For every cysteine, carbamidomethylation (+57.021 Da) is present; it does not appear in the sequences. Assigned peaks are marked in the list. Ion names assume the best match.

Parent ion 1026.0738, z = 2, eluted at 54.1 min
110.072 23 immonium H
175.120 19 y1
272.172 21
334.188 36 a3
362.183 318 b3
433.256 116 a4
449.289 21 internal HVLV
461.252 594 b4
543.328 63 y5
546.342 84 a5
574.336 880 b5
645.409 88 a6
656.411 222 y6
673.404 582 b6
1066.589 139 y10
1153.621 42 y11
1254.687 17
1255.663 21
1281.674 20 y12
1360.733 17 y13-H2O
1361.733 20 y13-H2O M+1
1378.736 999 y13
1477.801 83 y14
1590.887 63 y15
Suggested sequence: [Gln->pyro-Glu]-QLHVLVPQSPPTDLPGLTR
Confidence in the match: 99%
Could also be: none found
Calculated mass: 2050.1211 Da
Precursor error: +5.8 ppm
Share of listed intensity explained: 99%

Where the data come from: Sample organism: Homo sapiens. Protease used: trypsin. Peptide fragmentation: HCD.